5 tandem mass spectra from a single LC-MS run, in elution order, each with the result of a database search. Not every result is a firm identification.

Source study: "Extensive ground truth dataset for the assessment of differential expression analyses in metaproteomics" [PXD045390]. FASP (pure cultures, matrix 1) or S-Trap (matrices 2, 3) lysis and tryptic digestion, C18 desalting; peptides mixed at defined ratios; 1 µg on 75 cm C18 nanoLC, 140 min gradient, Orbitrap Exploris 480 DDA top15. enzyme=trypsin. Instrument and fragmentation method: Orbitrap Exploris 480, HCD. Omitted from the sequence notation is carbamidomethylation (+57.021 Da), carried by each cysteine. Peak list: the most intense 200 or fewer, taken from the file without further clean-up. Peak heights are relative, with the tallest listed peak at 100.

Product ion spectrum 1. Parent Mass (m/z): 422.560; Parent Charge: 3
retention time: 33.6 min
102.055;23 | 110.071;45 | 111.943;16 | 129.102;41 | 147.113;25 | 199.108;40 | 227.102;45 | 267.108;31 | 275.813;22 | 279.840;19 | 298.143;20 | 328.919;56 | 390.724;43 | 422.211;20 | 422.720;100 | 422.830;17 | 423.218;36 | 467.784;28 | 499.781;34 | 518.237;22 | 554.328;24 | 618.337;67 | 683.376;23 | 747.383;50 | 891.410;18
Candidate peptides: no peptide assigned

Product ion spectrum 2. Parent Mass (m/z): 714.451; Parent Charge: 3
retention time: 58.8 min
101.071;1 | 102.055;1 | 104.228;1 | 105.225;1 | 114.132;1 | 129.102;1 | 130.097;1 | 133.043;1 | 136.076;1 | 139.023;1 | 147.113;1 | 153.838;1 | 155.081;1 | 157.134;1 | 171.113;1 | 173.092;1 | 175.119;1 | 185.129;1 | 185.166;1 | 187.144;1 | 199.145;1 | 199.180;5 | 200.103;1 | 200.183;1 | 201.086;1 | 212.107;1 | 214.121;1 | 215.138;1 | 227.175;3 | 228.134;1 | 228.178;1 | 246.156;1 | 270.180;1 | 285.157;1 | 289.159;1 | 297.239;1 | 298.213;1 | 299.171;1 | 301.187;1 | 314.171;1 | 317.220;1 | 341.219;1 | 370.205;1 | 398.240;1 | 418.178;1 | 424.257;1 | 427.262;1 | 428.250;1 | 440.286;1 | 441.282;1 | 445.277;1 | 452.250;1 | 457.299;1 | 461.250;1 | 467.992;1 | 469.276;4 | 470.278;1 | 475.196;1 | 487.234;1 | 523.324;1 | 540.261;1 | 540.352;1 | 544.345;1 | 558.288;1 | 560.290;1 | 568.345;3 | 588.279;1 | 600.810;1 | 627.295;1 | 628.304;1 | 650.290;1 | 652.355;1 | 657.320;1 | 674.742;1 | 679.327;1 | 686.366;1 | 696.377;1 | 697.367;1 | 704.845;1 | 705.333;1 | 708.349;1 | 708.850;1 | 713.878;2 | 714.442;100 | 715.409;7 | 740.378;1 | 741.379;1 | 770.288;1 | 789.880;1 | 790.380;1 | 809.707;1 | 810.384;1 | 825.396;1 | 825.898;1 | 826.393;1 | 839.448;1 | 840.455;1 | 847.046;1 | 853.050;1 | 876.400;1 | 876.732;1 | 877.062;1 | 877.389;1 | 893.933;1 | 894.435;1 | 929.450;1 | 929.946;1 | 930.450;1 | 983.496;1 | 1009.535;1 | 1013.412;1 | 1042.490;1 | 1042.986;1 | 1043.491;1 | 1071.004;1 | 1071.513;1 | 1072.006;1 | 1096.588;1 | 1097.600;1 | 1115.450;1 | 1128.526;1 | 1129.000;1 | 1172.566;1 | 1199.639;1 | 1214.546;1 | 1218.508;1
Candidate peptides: unknown

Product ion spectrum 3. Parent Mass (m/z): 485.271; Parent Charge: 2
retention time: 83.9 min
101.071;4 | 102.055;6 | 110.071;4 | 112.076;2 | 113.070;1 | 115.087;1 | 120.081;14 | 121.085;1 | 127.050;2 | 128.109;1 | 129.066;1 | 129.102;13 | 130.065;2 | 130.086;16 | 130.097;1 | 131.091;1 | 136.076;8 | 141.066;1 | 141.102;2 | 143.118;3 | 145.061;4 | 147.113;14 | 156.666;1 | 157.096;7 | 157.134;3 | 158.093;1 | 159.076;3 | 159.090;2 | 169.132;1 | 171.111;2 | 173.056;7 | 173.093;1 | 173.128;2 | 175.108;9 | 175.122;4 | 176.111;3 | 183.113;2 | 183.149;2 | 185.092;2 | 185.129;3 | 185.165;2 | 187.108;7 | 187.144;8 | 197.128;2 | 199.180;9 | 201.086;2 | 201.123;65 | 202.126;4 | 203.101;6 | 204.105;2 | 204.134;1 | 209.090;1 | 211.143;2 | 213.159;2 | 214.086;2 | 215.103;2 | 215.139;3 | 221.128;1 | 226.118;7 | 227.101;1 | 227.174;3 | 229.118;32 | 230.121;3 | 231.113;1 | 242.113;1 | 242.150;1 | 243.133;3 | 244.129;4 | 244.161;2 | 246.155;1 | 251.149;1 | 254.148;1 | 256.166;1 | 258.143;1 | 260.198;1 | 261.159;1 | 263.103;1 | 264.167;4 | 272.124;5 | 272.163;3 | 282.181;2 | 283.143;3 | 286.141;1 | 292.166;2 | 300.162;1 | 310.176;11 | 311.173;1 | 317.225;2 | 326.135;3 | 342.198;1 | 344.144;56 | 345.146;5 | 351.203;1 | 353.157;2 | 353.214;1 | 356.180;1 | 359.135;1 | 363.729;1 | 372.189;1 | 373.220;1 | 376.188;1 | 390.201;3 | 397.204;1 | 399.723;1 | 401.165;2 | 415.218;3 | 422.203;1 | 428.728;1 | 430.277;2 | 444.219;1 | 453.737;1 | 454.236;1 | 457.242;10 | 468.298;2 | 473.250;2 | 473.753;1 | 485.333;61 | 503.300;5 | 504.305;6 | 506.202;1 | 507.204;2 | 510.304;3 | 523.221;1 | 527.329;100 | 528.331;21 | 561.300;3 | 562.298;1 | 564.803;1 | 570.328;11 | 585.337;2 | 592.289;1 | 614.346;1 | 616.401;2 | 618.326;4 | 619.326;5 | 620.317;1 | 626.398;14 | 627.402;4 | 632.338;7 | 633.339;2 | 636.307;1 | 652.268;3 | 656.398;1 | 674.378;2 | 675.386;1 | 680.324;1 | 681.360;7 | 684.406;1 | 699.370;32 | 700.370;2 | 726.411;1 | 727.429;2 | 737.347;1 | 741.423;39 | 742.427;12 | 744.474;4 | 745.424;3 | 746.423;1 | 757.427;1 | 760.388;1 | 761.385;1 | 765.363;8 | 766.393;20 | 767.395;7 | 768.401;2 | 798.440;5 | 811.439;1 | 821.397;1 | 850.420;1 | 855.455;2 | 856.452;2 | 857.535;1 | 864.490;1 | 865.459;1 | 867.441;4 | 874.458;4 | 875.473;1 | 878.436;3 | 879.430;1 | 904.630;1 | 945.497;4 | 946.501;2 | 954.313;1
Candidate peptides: {"DLDVPLAAR": "85%"}
Annotated peaks: 527.33 (y5) | 201.12 (a2) | 344.14 (b3) | 741.42 (y7) | 229.12 (b2) | 528.33 (y5 M+1) | 626.40 (y6) | 742.43 (y7 M+1) | 187.11 (int. DV-CO) | 345.15 (b3 M+1) | 627.40 (y6 M+1) | 202.13 (a2 M+1) | 264.17 (y5²⁺) | 185.13 (int. LA) | 157.13 (int. LA-CO) | 230.12 (b2 M+1) | 326.14 (b3-H2O) | 510.30 (y5-NH3) | 197.13 (int. VP) | 282.18 (int. PLA) | 430.28 (y4) | 211.14 (int. PL) | 183.15 (int. PL-CO) | 215.10 (int. DV) | 300.16 (y3-NH3) | 158.09 (y1-NH3) | 246.16 (y2) | 169.13 (int. VP-CO) | 256.17 (int. LAA)
Probable co-eluting peptide: DGVEIFYK, charge 2, m/z 485.75; its peaks: 147.11 (y1) | 173.06 (b2) | 272.12 (b3) | 310.18 (y2) | 401.17 (b4) | 457.24 (y3) | 570.33 (y4) | 699.37 (y5) | 798.44 (y6) | 855.46 (y7)

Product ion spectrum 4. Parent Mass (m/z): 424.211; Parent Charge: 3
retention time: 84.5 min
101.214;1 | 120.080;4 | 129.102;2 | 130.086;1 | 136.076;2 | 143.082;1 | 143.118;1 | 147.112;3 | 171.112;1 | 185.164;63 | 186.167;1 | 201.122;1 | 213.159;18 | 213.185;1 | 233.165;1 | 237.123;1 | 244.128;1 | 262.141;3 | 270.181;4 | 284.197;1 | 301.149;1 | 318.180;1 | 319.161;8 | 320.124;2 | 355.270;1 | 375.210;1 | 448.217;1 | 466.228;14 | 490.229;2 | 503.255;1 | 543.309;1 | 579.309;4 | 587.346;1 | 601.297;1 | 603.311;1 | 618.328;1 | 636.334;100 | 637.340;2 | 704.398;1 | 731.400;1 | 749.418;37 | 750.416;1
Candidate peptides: unidentified
Part of the spectrum fits: VLGLFGDK, charge 2, m/z 424.75; its peaks: 147.11 (y1) | 213.16 (b2) | 262.14 (y2) | 270.18 (b3) | 319.16 (y3) | 466.23 (y4) | 579.31 (y5) | 636.33 (y6) | 749.42 (y7)

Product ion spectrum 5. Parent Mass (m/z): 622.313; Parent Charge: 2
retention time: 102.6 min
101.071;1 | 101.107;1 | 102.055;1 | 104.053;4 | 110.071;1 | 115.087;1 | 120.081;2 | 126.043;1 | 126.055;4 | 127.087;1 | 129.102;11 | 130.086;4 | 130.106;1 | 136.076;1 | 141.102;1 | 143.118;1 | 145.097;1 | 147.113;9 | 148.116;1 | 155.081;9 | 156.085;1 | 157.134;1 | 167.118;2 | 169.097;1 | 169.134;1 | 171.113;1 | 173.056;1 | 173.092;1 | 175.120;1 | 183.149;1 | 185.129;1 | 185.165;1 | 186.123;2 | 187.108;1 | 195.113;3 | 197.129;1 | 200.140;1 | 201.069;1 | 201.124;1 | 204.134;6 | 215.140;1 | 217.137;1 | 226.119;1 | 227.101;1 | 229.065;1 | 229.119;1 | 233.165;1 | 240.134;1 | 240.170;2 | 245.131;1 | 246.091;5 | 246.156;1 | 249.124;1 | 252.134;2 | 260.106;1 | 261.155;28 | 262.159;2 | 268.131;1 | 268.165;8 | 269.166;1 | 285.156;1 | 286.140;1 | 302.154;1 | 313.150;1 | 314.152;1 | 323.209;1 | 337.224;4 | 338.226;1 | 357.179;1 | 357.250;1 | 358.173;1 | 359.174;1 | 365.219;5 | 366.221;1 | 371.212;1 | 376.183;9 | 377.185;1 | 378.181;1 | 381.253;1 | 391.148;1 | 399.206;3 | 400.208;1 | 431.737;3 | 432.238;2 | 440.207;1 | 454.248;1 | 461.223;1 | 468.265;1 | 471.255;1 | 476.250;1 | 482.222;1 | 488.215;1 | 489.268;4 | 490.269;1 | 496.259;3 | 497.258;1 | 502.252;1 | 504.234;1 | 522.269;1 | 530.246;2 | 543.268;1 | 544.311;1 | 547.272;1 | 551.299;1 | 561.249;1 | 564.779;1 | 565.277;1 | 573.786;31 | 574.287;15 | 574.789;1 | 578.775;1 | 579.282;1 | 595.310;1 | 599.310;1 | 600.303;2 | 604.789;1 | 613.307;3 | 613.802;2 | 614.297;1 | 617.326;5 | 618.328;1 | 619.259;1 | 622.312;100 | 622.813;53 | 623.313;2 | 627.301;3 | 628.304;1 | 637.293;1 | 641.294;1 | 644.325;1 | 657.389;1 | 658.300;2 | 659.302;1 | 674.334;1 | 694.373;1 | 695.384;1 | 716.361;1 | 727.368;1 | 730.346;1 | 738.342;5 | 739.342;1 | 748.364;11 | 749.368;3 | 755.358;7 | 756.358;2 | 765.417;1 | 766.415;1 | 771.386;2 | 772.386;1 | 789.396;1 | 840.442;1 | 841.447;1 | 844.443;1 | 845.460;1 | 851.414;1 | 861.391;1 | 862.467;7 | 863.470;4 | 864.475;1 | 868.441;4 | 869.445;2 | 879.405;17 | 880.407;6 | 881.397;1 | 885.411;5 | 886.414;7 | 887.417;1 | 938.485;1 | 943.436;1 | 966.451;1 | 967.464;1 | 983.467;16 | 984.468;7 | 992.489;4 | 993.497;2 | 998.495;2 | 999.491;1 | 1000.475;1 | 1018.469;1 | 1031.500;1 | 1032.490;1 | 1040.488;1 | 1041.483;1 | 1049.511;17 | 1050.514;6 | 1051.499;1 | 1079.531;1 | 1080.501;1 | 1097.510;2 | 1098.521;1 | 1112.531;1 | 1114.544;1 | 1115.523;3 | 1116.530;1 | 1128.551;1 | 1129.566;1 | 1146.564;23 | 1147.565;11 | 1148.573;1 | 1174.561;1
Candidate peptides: none found
Part of the spectrum fits: MNLFTDFEAR, charge 2, m/z 622.29; its peaks: 175.12 (y1) | 246.09 (b2) | 246.16 (y2) | 359.17 (b3) | 522.27 (y4) | 637.29 (y5) | 738.34 (y6) | 885.41 (y7) | 998.50 (y8) | 1112.53 (y9)